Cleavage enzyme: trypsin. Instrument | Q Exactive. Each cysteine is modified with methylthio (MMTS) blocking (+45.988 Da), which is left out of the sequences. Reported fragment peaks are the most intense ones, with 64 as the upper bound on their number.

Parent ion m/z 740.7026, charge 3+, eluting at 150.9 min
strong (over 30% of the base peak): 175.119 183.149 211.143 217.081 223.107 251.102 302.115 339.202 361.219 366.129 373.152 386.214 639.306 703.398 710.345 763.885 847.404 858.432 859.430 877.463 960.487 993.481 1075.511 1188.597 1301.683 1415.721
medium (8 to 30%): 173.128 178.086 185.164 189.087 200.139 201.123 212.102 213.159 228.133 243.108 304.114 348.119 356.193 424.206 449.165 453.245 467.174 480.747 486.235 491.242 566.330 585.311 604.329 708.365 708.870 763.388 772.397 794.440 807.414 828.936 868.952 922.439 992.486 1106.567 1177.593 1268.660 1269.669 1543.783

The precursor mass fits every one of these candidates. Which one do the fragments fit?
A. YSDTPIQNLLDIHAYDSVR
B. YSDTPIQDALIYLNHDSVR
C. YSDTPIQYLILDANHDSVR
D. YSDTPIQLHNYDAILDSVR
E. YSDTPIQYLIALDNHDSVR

Option A.

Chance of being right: 99%
What each peak is:
- y1, 175.119
- internal-PI-CO, 183.149
- internal-DT-CO, 189.087
- internal-NL-CO, 200.139
- internal-PI, 211.143
- internal-DT, 217.081
- a2, 223.107
- internal-NL, 228.133
- internal-QN, 243.108
- b2, 251.102
- internal-SDT, 304.114
- internal-PIQ, 339.202
- b3-H2O, 348.119
- internal-IQN, 356.193
- y3, 361.219
- b3, 366.129
- y7(2+), 424.206
- b4-H2O, 449.165
- internal-PIQN, 453.245
- b4, 467.174
- y8(2+), 480.747
- internal-PIQNL, 566.330
- y5, 639.306
- y12(2+), 708.365
- y12(2+) isotope, 708.870
- y6, 710.345
- y13-H2O(2+), 763.388
- y13-NH3(2+), 763.885
- y13(2+), 772.397
- y14(2+), 828.936
- y7, 847.404
- y15-NH3(2+), 868.952
- y15(2+), 877.463
- y8, 960.487
- y9, 1075.511
- y10, 1188.597
- y11, 1301.683
- y12, 1415.721
- y13, 1543.783